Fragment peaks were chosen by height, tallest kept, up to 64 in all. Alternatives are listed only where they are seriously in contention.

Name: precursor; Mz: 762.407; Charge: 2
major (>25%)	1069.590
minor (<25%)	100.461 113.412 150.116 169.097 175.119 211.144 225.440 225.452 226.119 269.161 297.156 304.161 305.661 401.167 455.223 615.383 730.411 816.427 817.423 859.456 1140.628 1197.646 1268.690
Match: ASPAGAPLEDVVIER
Chance of being right: 99%
PTMs: none
Theoretical neutral mass: 1522.7991 Da
Bonds covered: 9 of 14
Protein: Peptidyl-prolyl cis-trans isomerase FKBP10 (Fkbp10, Q61576)
Residues: 33-47
Taxon: Mus musculus
Residues whose order the peaks leave open: A1-P3, P7-L8, V11-I13
Marked peaks: 175.119: y1; 304.161: y2; 615.383: y5; 730.411: y6; 859.456: y7; 1069.590: y9; 1140.628: y10; 1197.646: y11; 1268.690: y12; 455.223: b6; 169.097: PA internal; 211.144: PL internal; 226.119: PAG internal; 297.156: PAGA internal

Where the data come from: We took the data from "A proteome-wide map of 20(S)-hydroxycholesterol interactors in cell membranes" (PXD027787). The specimen is from Mus musculus. Experimental condition: strain: NIH3T3; material: cell lysate; extract: biotinylated 20(S)-hydroxycholesterol probe pulldown. The peptides come from proteins digested with trypsin. The technique used to fragment the peptides was HCD.